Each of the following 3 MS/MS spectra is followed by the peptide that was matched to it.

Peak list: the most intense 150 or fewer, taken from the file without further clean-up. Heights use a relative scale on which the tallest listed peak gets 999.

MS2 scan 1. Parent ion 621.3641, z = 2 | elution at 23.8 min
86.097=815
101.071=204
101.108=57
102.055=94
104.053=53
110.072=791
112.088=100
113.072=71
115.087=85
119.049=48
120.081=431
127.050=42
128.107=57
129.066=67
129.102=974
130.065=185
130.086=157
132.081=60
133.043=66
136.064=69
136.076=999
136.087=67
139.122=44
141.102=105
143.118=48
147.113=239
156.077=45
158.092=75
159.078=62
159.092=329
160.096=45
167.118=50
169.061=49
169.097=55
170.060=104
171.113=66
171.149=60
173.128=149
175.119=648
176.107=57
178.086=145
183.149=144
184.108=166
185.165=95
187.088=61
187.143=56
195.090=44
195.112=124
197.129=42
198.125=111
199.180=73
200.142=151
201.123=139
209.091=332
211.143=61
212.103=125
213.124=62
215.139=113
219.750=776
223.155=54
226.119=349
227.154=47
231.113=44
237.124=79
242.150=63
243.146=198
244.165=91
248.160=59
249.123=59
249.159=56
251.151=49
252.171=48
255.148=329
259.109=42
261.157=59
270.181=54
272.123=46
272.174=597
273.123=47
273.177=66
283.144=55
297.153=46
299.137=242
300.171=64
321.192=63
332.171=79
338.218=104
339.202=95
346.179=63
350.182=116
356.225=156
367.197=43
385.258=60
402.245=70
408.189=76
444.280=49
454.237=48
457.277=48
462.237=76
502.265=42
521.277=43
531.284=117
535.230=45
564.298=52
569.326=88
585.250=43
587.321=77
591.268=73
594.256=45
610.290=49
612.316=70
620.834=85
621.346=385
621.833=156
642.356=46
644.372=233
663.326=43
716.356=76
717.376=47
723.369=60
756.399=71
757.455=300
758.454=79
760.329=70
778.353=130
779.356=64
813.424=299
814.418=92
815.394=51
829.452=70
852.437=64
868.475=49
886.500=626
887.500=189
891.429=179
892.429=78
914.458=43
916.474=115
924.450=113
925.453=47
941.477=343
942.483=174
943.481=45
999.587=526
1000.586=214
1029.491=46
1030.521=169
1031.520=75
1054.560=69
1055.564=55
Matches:
1. NKLEILEQVR, probability 99%
Molecular formula: C54H96N16O17 | Neutral mass: 1240.714 Da
Peak annotations: Imm-L/I (86.10); Imm-Q (101.07); Imm-K (101.11); Imm-E (102.06); Imm-R-NH3 (112.09); y1-NH3 (158.09); y1 (175.12); b2-NH3 (226.12); b2 (243.15); b3-H2O (338.22); b3-NH3 (339.20); b3 (356.23); y3 (402.25); y4 (531.28); y5 (644.37); y6 (757.46); y6 iso1 (758.45); y7 (886.50); y7 iso1 (887.50); y8 (999.59); y8 iso1 (1000.59)

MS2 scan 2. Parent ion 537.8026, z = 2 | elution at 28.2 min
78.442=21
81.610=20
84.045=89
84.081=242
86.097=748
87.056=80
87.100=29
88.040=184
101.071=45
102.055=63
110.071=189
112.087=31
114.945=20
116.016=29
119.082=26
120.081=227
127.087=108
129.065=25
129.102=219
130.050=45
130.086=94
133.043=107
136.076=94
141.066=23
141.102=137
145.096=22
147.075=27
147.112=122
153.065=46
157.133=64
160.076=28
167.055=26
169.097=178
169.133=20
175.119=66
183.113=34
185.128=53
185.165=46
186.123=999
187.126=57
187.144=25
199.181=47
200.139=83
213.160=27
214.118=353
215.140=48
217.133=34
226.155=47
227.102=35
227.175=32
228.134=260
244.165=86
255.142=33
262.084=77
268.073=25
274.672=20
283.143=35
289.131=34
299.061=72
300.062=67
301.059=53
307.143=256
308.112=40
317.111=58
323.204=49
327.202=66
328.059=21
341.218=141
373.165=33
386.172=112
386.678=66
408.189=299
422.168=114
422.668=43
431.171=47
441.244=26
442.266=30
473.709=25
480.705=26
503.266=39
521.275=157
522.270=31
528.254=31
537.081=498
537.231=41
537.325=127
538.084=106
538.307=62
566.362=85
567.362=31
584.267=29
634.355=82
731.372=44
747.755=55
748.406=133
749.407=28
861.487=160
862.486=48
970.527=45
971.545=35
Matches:
1. NVINILTC[+57.0215]K, probability 99%
Molecular formula: C46H83N13O14S | Neutral mass: 1073.591 Da
Peak annotations: Imm-K-NH3 (84.08); Imm-L/I (86.10); a1 (87.06); Imm-L/I iso1 (87.10); y1-H2O (129.10); y1-NH3 (130.09); Imm-C(cam) (133.04); y1 (147.11); internal VI-CO (185.17); a2 (186.12); a2 iso1 (187.13); internal LT-CO (187.14); internal IL-CO (199.18); internal IN-CO (200.14); internal VI (213.16); b2 (214.12); internal LT (215.14); internal IL (227.18); internal IN (228.13); internal TC[+57.0215] (262.08); y2-H2O (289.13); y2 (307.14); b3 (327.20); internal INI (341.22); y3 (408.19); b4 (441.24); internal NILT (442.27); y4-H2O (503.27); y4 (521.28); y5 (634.36); y6-NH3 (731.37); y6 (748.41); y6 iso1 (749.41); y7 (861.49); y7 iso1 (862.49)

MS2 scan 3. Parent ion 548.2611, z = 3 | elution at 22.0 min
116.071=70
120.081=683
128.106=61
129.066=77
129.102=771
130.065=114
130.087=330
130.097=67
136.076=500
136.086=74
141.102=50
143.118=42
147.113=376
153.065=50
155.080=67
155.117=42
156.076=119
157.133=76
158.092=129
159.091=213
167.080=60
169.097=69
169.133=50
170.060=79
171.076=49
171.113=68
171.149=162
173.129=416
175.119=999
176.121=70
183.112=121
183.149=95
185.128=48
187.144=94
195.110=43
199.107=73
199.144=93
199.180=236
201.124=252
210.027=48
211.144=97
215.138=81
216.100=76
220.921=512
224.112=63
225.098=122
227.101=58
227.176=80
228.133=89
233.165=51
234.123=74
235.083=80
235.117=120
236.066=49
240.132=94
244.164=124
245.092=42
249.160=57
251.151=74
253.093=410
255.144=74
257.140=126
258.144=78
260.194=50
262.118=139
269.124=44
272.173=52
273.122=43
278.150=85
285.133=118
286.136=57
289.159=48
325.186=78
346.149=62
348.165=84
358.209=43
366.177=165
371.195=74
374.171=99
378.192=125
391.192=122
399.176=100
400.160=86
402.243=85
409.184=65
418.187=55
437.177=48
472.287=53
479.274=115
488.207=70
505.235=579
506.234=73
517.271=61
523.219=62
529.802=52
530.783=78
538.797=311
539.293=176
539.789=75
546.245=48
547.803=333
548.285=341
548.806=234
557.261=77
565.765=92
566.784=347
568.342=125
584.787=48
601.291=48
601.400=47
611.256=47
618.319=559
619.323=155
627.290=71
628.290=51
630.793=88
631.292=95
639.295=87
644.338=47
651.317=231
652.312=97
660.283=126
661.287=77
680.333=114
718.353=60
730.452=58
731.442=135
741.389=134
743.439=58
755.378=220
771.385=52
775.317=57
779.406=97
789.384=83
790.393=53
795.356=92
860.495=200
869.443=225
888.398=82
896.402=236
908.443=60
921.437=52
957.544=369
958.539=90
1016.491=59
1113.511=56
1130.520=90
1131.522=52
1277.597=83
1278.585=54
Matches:
1. IDHFNFNHLNTDR, probability 99%
Molecular formula: C72H103N23O22 | Neutral mass: 1641.761 Da
Peak annotations: Imm-F (120.08); y1-NH3 (158.09); y1 (175.12); y1 iso1 (176.12); a2 (201.12); y2-NH3 (273.12); b3-H2O (348.17); b3 (366.18); y3-NH3 (374.17); y6²⁺ (378.19); y3 (391.19); internal HFN (399.18); internal DHF (400.16); internal FNF (409.18); y4-NH3 (488.21); y4 (505.24); y4 iso1 (506.23); internal HFNF (546.25); y9-NH3²⁺ (557.26); y9²⁺ (565.77); y5-NH3 (601.29); y5 (618.32); y5 iso1 (619.32); b5 (627.29); b5 iso1 (628.29); y10-NH3²⁺ (630.79); y10-NH3²⁺ iso1 (631.29); y6 (755.38); b7 (888.40); y8 (1016.49); y9-NH3 (1113.51); y9 (1130.52); y9 iso1 (1131.52); y10 (1277.60)

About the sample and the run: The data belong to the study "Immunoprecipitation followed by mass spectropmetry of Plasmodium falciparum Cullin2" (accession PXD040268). The material is from Plasmodium falciparum 3D7. Conditions of this sample: material: asexual blood-stage parasites (saponin-isolated); genotype: PfCullin-2-cDDHA knock-in (HA-tagged); treatment: bait PfCullin-2-HA; extract: anti-HA immunoprecipitate. The enzyme used for digestion was trypsin. Instrument used: Q Exactive HF. Fragmentation used: HCD.